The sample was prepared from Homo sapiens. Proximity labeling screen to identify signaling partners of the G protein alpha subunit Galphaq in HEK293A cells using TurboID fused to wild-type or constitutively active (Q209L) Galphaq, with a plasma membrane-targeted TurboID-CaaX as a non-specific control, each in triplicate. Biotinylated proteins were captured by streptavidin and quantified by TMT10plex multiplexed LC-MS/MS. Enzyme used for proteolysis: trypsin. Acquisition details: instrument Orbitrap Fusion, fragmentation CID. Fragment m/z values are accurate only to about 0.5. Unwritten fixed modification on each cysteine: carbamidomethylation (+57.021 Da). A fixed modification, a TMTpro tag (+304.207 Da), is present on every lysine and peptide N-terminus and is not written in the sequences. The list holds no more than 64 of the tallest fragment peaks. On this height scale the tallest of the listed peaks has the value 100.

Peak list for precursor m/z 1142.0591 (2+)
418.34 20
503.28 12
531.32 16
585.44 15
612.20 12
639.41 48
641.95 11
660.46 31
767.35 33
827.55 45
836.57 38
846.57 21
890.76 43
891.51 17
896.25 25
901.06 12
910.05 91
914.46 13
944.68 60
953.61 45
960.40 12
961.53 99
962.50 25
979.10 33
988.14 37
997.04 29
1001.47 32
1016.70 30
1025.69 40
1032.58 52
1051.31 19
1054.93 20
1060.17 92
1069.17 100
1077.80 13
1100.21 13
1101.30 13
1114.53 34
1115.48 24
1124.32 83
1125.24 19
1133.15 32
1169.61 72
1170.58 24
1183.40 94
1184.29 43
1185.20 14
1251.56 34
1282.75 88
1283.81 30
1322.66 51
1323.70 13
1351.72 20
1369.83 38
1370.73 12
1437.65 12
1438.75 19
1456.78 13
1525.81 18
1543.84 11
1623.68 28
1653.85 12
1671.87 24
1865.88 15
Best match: LLEGEDAHLSSSQFSSGSQ [0.99]
Elemental formula: C90[13C]7H152N24[15N]2O37
Calculated monoisotopic mass: 2282.0987 Da
Precursor mass error: +2.2 ppm
Share of listed intensity explained: 63%
Backbone bonds with an ion: 17 of 18
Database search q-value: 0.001
Protein match: Keratin, type I cytoskeletal 14 (KRT14, P02533)
Species: Homo sapiens
Precursor neutral mass: 2282.104 Da
Residues whose order the peaks leave open: G4-E5
Explained peaks:
* 612.20 = y(6)
* 914.46 = y(9)
* 1001.47 = y(10)
* 1114.53 = y(11)
* 1251.56 = y(12)
* 1322.66 = y(13)
* 1437.65 = y(14)
* 1623.68 = y(16)
* 1865.88 = y(18)
* 418.34 = b(1)
* 531.32 = b(2)
* 660.46 = b(3)
* 846.57 = b(5)
* 961.53 = b(6)
* 1032.58 = b(7)
* 1169.61 = b(8)
* 1282.75 = b(9)
* 641.95 = b(9)²⁺
* 1369.83 = b(10)
* 1456.78 = b(11)
* 1543.84 = b(12)
* 1671.87 = b(13)
* 836.57 = b(13)²⁺
* 910.05 = b(14)²⁺
* 953.61 = b(15)²⁺
* 997.04 = b(16)²⁺
* 1025.69 = b(17)²⁺
* 1069.17 = b(18)²⁺
* 1351.72 = b(10)-H2O
* 1438.75 = b(11)-H2O
* 1525.81 = b(12)-H2O
* 1653.85 = b(13)-H2O
* 503.28 = a(2)
* 827.55 = y(8) or b(13)-H2O²⁺
* 1133.15 = p-H2O²⁺
* 962.50 = b(6) iso1
* 1115.48 = y(11) iso1
* 1170.58 = b(8) iso1
* 1283.81 = b(9) iso1
* 1323.70 = y(13) iso1
* 1370.73 = b(10) iso1